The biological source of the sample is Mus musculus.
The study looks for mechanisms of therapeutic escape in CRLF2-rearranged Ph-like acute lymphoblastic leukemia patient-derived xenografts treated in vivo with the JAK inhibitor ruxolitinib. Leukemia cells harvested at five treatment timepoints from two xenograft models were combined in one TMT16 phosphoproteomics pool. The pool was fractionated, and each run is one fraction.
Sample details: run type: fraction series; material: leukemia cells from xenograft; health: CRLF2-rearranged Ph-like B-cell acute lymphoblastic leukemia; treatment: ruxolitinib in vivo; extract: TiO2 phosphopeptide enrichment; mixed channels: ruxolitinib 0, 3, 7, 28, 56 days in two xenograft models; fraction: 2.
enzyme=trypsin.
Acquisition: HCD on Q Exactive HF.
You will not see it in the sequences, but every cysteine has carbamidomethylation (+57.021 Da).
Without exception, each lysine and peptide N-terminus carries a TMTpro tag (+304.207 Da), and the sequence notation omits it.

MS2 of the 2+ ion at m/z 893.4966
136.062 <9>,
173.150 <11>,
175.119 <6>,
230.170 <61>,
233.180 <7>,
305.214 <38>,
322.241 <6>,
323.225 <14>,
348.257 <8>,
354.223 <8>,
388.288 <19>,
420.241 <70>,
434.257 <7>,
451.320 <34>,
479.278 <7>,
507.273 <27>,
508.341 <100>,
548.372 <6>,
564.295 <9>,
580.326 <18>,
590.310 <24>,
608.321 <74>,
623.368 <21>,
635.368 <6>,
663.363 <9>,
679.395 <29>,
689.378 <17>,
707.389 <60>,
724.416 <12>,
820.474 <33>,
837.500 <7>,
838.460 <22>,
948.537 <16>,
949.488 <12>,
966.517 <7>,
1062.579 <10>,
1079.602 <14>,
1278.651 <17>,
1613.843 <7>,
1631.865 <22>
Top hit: DSTVLQNTDGK
Match probability: 0.99
Close rivals: n/a
Mods: only the fixed ones
Error: +1.2 ppm
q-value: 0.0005
Source protein: Lactotransferrin (Ltf, P08071)
Location: 563-573
Protein's organism: Mus musculus
Order not fixed by the main ion series: none
Ion assignments: y1 = 451.320; y2 = 508.341; y3 = 623.368; y4 = 724.416; y5 = 838.460; y6 = 966.517; y7 = 1079.602; b1 = 420.241; b2 = 507.273; b3 = 608.321; b4 = 707.389; b5 = 820.474; b6 = 948.537; b7 = 1062.579; b9 = 1278.651; y6-NH3 = 949.488; b3-H2O = 590.310; b4-H2O = 689.378; a2 = 479.278; a3 = 580.326; a4 = 679.395; intact tag = 305.214